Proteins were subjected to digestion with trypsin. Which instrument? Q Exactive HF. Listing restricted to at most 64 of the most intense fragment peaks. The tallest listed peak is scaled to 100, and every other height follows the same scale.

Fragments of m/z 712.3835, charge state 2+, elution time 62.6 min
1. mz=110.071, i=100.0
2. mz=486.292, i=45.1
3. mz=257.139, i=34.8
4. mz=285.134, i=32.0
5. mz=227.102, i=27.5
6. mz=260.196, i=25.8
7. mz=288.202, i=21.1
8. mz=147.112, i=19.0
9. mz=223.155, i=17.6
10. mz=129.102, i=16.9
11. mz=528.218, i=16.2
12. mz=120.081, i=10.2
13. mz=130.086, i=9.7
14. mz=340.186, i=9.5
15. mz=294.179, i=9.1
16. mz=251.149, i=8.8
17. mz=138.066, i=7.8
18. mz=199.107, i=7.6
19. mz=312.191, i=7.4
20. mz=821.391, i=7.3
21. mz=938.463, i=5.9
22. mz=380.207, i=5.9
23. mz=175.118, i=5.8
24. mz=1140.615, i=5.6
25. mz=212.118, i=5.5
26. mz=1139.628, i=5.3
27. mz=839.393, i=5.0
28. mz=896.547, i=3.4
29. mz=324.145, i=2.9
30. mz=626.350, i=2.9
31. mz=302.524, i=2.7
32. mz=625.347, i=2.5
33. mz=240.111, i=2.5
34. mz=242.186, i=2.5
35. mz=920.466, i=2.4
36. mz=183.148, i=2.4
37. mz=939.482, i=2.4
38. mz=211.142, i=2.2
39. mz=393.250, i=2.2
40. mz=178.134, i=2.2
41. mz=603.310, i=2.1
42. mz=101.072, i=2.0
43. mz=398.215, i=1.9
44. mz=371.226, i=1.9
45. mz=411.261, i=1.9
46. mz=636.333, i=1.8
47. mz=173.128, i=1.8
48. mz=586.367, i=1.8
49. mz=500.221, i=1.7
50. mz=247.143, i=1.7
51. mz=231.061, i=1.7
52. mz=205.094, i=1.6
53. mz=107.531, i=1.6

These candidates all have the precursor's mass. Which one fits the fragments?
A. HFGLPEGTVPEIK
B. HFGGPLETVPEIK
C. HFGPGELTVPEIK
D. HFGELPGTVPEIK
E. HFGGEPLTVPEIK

Candidate E. Count the b and y ions that match: 7 for A, 7 for B, 7 for C, 7 for D and 9 for E.

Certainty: near certain
Ions assigned: 110.071 imm H; 120.081 imm F; 129.102 y1-H2O; 130.086 y1-NH3; 147.112 y1; 183.148 int. PL-CO; 199.107 int. EP-CO; 211.142 int. PL; 227.102 int. EP; 242.186 y2-H2O; 257.139 a2; 260.196 y2; 285.134 b2; 294.179 int. PLT-H2O; 312.191 int. PLT; 324.145 b3-H2O; 340.186 int. EPL; 371.226 y3-H2O; 411.261 int. PLTV; 486.292 y4; 500.221 a5; 528.218 b5; 821.391 b8-H2O; 839.393 b8; 896.547 y8; 920.466 b9-H2O; 938.463 b9; 1139.628 y11